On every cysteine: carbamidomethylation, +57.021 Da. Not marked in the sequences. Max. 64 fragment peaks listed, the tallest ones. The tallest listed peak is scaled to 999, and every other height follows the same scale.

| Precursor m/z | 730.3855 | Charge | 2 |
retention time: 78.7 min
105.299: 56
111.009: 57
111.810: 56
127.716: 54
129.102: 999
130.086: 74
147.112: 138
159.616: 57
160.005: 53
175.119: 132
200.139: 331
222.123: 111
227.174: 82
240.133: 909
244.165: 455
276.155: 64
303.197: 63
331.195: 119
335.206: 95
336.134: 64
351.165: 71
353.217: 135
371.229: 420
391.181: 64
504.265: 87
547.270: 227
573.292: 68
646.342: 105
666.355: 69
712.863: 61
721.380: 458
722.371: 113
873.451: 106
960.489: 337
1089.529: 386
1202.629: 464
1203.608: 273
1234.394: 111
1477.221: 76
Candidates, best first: {"EKLESNIVSESPK": "99%"}
Modifications: none
Monoisotopic mass: 1458.7566 Da
Share of listed intensity explained: 70%
Backbone bonds with an ion: 9 of 12
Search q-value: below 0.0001
Protein: Dynactin subunit 1 (TRIADDRAFT_61755, B3SBW0)
Residues: 517-529
Peak assignments:
mz,ion
147.112,y1
244.165,y2
331.195,y3
547.270,y5
646.342,y6
873.451,y8
960.489,y9
1089.529,y10
1202.629,y11
371.229,b3
129.102,y1-18
130.086,y1-17
240.133,b2-18
353.217,b3-18
721.380,precursor-18^2

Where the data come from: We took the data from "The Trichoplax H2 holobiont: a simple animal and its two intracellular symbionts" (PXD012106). The specimen is from Trichoplax sp. H2. Experimental condition: material: whole animals. The sample was digested using trypsin. Acquisition: HCD on Q Exactive.